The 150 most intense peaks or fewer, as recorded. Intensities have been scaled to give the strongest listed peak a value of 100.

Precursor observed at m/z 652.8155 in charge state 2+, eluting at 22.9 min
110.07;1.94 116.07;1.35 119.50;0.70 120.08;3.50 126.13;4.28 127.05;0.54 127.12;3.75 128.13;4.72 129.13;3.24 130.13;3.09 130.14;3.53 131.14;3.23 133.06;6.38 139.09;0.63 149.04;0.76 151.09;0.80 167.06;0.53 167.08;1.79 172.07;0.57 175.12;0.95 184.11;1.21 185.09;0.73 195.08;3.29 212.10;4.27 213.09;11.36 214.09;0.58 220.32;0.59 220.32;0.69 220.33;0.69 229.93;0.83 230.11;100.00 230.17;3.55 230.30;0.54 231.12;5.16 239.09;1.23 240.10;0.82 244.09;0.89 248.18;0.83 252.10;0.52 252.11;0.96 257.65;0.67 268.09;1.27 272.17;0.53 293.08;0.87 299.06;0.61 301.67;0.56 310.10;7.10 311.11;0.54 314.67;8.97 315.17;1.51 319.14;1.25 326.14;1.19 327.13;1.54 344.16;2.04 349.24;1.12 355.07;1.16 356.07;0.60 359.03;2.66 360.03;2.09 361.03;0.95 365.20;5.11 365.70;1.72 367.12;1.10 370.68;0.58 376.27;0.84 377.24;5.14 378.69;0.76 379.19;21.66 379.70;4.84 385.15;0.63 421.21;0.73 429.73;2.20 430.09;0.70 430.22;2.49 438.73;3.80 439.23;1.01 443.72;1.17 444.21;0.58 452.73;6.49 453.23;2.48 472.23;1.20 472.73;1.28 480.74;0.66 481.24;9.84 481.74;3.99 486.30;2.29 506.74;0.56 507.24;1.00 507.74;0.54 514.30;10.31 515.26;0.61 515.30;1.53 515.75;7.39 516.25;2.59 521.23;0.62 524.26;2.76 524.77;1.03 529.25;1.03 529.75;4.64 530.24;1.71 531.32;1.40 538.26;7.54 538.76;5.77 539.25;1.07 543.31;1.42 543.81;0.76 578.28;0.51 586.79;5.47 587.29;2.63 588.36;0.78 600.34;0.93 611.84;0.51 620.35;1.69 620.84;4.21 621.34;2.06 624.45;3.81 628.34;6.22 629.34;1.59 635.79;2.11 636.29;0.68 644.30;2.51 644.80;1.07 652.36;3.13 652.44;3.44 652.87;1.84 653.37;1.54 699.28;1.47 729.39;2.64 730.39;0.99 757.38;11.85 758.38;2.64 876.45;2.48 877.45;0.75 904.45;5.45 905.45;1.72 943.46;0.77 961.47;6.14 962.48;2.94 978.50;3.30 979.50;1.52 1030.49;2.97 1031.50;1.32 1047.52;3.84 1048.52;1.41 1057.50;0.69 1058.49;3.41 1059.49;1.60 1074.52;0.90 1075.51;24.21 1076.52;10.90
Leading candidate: (tmt)-FHNEFGNPN
Match probability: 99%
Next best: none
Elemental formula: C56[13C]4H82N15[15N]O17 | Calculated monoisotopic mass: 1303.6148 Da | Error: +1.2 ppm | Explained intensity: 73% | Observed mass: 1303.616 Da | Cleavage: one end was not made by the enzyme
Marked peaks: 230.11 is y2 | 1075.51 is b7 | 379.19 is b4++ | 757.38 is b4 | 213.09 is y2-NH3 | 1076.52 is b7 iso1 | 514.30 is b2 | 481.24 is b6++ | 538.26 is b7++ | 452.73 is b5++ | 133.06 is y1 | 628.34 is b3 | 961.47 is b6 | 586.79 is b8++ | 904.45 is b5 | 231.12 is y2 iso1 | 377.24 is b1 | 379.70 is b4++ iso1 | 128.13 is reporter ion | 529.75 is b7-NH3++ | 126.13 is reporter ion | 212.10 is y2-H2O | 481.74 is b6++ iso1 | 1047.52 is a7 | 127.12 is reporter ion | 230.17 is intact tag | 130.14 is reporter ion | 120.08 is imm. F | 1058.49 is b7-NH3 | 129.13 is reporter ion | 131.14 is reporter ion | 130.13 is reporter ion | 962.48 is b6 iso1 | 729.39 is a4 | 758.38 is b4 iso1 | 587.29 is b8++ iso1 | 644.30 is precursor-NH3++ | 453.23 is b5++ iso1 | 876.45 is a5 | 486.30 is a2 | 344.16 is y3 | 110.07 is imm. H | 905.45 is b5 iso1 | 530.24 is b7-NH3++ iso1 | 1059.49 is b7-NH3 iso1 | 629.34 is b3 iso1 | 327.13 is y3-NH3 | 515.30 is b2 iso1 | 1048.52 is a7 iso1 | 472.73 is b6-NH3++ | 319.14 is FGN internal | 472.23 is b6-H2O++ | 326.14 is y3-H2O | 443.72 is b5-H2O++ | 349.24 is a1 | 644.80 is precursor-NH3++ iso1 | 529.25 is b7-H2O++ | 730.39 is a4 iso1 | 252.11 is HN internal | 600.34 is a3 | 244.09 is NE internal | 943.46 is b6-H2O | 877.45 is a5 iso1 | 1057.50 is b7-H2O | 214.09 is y2-NH3 iso1 | 444.21 is b5-NH3++ | 370.68 is b4-NH3++ | 172.07 is GN internal | 578.28 is b8-NH3++

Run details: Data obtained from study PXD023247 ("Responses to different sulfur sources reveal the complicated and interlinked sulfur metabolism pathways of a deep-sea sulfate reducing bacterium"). Sample from Oceanidesulfovibrio marinus. Sample details: run type: fraction series; strain: CS1; material: cells. The protease here was trypsin. Instrument = Q Exactive Plus; fragmentation = HCD.